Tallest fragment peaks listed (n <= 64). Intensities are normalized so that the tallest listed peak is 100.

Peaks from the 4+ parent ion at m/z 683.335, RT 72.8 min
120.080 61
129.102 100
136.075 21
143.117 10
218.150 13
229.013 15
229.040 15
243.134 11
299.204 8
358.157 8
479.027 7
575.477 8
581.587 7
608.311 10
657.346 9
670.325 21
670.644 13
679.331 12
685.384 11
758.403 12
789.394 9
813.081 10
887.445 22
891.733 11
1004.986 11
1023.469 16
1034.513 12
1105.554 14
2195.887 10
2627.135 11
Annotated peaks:
- y2 +KA, 218.150
- y9, 1023.469
- b3 +KAV, 299.204
- b6 +EEK, 685.384
- b15+++, 608.311
- b17++ +AD, 1004.986
- b17+++, 670.325
- Imm-F, 120.080
Likeliest peptide: KAVEEKIEWLESHQDADIEDFKA (0.90)
Calculated mass: 2729.3184 Da
Bond coverage: 6 of 22
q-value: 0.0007
Source protein: Endoplasmic reticulum chaperone BiP (HSPA5, P11021)
Position in protein: 596-618
Observed mass: 2729.311 Da

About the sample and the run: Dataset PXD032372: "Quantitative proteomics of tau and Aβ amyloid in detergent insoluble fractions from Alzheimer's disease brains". Sample source (organism): Homo sapiens. Experimental condition: material: frontal cortex; clinical group: Alzheimer's disease. Proteins were proteolysed with Lys-N. Instrument used: Orbitrap Eclipse. Fragmentation used: HCD.